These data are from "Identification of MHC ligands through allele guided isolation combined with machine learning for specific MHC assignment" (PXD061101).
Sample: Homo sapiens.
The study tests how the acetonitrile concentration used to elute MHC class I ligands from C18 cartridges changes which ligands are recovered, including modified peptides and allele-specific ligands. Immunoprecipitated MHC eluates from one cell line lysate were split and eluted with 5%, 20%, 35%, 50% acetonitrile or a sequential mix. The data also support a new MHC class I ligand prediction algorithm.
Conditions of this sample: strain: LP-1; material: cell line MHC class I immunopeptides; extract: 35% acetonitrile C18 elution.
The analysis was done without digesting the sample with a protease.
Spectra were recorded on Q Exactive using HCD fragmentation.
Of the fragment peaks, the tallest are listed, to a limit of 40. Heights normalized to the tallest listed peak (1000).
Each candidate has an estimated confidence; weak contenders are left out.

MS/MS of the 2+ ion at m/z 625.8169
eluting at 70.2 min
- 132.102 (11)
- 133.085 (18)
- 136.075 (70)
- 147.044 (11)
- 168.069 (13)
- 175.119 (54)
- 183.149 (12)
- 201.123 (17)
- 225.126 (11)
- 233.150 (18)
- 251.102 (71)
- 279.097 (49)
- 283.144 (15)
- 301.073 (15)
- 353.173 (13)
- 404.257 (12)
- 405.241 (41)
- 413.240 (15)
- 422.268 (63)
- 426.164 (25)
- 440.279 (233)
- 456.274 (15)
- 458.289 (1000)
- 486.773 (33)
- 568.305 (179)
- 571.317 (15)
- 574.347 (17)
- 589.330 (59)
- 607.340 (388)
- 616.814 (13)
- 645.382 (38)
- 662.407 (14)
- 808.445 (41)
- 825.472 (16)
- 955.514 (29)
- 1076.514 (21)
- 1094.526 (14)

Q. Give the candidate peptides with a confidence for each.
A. DYFYAFLRR - 99%

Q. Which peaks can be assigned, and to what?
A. 136.08 imm Y, 175.12 y1, 251.10 a2, 279.10 b2, 413.24 y6 2+, 426.16 b3, 486.77 y7 2+, 568.31 y8 2+, 574.35 y4-NH3, 616.81 precursor-H2O 2+, 645.38 y5-NH3, 662.41 y5, 808.45 y6-NH3, 825.47 y6, 955.51 y7-NH3, 1076.51 b8

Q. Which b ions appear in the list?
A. b2, b3 and b8.

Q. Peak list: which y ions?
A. y1, y5, y6, y7 and y8.

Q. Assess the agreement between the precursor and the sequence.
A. The calculated m/z is 625.8195, so the error is -4.1 ppm.

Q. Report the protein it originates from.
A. GPI-anchor transamidase component PIGU (PIGU, Q9H490), residues 404 to 412.